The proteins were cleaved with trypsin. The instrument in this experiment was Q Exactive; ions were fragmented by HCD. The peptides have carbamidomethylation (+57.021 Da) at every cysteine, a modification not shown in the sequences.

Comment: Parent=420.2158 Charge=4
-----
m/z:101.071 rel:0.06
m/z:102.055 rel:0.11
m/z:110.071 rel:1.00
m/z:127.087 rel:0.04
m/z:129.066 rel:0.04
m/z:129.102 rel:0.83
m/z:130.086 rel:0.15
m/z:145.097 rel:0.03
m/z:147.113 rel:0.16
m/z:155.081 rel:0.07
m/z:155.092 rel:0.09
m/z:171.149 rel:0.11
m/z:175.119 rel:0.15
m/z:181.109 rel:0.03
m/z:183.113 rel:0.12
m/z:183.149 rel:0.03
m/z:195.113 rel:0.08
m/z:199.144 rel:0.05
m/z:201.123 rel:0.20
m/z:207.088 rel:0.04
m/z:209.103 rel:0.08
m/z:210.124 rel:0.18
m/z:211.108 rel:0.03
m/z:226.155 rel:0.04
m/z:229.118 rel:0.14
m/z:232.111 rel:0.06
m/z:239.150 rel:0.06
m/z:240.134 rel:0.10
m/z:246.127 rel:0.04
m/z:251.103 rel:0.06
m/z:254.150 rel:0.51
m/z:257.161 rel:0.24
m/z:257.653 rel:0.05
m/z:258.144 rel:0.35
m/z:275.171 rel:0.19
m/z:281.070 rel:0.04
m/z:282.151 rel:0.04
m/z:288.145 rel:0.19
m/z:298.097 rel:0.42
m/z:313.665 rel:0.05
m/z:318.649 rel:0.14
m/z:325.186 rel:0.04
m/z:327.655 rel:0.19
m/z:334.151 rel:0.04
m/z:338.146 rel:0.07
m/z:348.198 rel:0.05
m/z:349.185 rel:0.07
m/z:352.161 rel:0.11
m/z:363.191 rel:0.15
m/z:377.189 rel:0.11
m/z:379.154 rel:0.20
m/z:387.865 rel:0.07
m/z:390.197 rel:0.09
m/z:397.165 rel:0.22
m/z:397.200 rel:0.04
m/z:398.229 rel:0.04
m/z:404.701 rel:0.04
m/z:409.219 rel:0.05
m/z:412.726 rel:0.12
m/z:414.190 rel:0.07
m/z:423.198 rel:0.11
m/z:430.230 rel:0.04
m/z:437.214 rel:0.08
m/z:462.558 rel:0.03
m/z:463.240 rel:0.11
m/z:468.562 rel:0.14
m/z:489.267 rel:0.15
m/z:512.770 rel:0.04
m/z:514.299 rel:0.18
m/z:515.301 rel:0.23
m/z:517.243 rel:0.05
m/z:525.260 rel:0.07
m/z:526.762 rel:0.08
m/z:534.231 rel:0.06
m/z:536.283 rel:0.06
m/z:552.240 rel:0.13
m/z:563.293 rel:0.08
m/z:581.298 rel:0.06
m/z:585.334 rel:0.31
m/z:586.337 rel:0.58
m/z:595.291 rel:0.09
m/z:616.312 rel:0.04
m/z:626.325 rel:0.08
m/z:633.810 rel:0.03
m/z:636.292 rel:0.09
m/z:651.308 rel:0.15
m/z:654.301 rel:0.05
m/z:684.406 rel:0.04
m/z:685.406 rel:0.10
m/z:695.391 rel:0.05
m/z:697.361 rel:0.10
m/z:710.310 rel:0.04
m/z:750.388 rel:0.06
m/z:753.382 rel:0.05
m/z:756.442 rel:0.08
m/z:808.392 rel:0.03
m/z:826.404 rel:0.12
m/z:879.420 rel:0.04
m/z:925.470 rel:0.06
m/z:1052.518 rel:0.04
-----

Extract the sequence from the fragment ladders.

Taking the precursor at m/z 420.2158 with its charge of 4+, we get a neutral mass of 1676.834 Da.

Series: y; read from: C-terminus; start: water plus a proton (19.018):
y1 147.113: +128.095 = K
y2 275.171: +128.058 = Q
y3 390.197: +115.026 = D
y4 489.267: +99.070 = V
y5 626.325: +137.058 = H
y6 697.361: +71.036 = A
y7 826.404: +129.043 = E
y8 925.470: +99.066 = V
From the last y ion up to MH+: 752.37 = an unassigned stretch

b ladder from the N-terminus, baseline proton = 1.007:
b2 298.097: +297.090 = a gap that could be C(+57.02) + H
b3 397.165: +99.068 = V
b4 525.260: +128.095 = K
b5 654.301: +129.041 = E
b? 1052.518: +398.217 = an unassigned stretch

Joining the ladders at b 654.301 and y 925.470: 99.08 = V

Together the steps give [gap 297.090]VKEVVEAHVDQK, with each open stretch written as its mass.

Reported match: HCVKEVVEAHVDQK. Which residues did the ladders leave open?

HC[Carbamidomethyl] accounts for the 297.090 gap (calc. 297.090).
Its calculated mass is 1676.830 Da, and the precursor gives 1676.834.

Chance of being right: 0.99
Peak identities: imm Q (101.071), imm E (102.055), imm H (110.071), y1-18 (129.102), y1-17 (130.086), y1 (147.113), y2-18 (257.161), y2-17 (258.144), y2 (275.171), b2 (298.097), y5(2+) (313.665), b5-18(2+) (318.649), b5(2+) (327.655), internal EAH (338.146), y6(2+) (349.185), internal HVD (352.161), b6(2+) (377.189), b3-18 (379.154), y3 (390.197), b3 (397.165), b10(3+) (397.200), y7-18(2+) (404.701), internal AHVD (423.198), internal VEAH (437.214), y8(2+) (463.240), b12(3+) (468.562), y4 (489.267), y9(2+) (512.770), internal CVKE (517.243), b4 (525.260), b9(2+) (526.762), b10(2+) (595.291), y5 (626.325), b5-18 (636.292), b5 (654.301), y6 (697.361), y7-18 (808.392), y7 (826.404), y8 (925.470), b9 (1052.518)